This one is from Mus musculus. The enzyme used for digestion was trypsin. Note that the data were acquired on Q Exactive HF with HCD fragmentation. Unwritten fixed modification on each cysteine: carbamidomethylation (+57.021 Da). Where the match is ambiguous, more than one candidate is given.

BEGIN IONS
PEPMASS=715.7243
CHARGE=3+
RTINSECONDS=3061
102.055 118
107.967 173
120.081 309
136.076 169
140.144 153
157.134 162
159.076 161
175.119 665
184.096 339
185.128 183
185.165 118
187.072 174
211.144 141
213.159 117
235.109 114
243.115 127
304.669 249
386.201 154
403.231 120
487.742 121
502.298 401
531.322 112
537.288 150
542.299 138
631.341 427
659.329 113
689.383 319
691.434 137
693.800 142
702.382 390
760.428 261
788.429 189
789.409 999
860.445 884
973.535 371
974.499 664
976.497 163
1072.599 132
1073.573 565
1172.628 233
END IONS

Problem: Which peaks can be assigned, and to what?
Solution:
m/z 102.055: imm. E
m/z 120.081: imm. F
m/z 136.076: imm. Y
m/z 157.134: int LA-28
m/z 159.076: int AS
m/z 175.119: y1
m/z 185.128: int LA
m/z 185.165: int VL-28
m/z 187.072: int GE
m/z 211.144: int PL
m/z 213.159: int VL
m/z 386.201: y2-17
m/z 403.231: y2
m/z 502.298: y3
m/z 542.299: int PAPLY
m/z 631.341: y4
m/z 702.382: y5
m/z 788.429: b7
m/z 789.409: y6
m/z 860.445: y7
m/z 973.535: y8
m/z 974.499: b9
m/z 1072.599: y9
m/z 1073.573: b10
m/z 1172.628: b11

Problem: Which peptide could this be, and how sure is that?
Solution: FPAPLYVGEVVLASAEVK[Succinyl]R
Conf.: 0.99

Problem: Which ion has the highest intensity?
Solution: That peak, m/z 789.409, is y6: the last 6 residues (SAEVKR), charge 1+.

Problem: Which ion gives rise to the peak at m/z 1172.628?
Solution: The signal at m/z 1172.628 is annotated b11: the first 11 residues (FPAPLYVGEVV), charge 1+.